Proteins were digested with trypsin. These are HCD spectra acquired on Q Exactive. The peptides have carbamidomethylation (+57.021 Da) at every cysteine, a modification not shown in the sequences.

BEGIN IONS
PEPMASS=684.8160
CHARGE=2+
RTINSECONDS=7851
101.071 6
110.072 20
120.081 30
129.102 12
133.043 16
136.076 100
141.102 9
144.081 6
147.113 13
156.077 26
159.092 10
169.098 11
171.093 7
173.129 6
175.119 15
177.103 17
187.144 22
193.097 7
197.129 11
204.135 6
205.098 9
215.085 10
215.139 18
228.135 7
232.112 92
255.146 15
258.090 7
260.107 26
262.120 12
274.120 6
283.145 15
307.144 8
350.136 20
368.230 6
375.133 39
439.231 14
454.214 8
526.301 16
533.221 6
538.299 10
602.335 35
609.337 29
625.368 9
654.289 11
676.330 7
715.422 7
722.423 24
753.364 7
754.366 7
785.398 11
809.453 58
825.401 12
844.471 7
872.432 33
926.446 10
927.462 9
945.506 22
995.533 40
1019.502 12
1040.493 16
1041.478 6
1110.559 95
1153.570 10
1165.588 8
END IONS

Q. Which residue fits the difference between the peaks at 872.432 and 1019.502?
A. Between the peaks lies a gap of 147.070, matching phenylalanine (F), for which the residue mass is 147.068.

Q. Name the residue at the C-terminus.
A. Histidine, written H.

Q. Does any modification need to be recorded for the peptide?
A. No, none.

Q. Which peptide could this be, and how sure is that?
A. ADYFSCVGTIVH - 99%

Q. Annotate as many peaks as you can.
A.
  156.077 y1
  255.146 y2
  368.230 y3
  526.301 y5
  625.368 y6
  785.398 y7
  872.432 y8
  1019.502 y9
  350.136 b3
  110.072 immonium H
  120.081 immonium F
  133.043 immonium C(cam)
  136.076 immonium Y